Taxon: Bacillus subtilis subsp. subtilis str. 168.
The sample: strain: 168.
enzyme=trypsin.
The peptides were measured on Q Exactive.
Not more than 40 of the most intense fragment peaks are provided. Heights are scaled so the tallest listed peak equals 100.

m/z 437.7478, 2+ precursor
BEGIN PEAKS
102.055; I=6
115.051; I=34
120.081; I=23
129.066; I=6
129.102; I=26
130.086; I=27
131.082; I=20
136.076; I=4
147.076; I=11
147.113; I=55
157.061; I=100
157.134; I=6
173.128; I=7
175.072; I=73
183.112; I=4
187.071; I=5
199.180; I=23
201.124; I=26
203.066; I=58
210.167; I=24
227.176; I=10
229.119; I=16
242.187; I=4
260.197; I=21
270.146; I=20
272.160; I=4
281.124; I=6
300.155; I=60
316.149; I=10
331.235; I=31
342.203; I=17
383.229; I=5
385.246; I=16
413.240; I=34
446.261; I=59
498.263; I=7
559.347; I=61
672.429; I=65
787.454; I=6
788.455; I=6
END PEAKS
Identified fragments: {"147.113": "y1", "260.197": "y2", "331.235": "y3", "446.261": "y4", "559.347": "y5", "672.429": "y6", "787.454": "y7", "203.066": "b2", "316.149": "b3", "129.102": "y1-H2O", "130.086": "y1-NH3", "242.187": "y2-H2O", "175.072": "a2", "187.071": "int DA", "199.180": "int LL-CO", "201.124": "int DL-CO", "227.176": "int LL", "229.119": "int DL", "300.155": "int LDA", "342.203": "int DLL", "413.240": "int LLDA", "788.455": "y7 isotope"}
First choice: SDLLDAIK
Estimated probability: 0.99
PTMs: none
Elemental formula: C38H67N9O14
Calculated monoisotopic mass: 873.4807 Da
Precursor error: +0.3 ppm
Share of listed intensity explained: 70%
Bond coverage: 7 of 7
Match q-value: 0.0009
From protein: Isoleucine--tRNA ligase (ileS, Q45477)
Protein's organism: Bacillus subtilis
Measured neutral mass: 873.481 Da
Residues the ladder does not order: none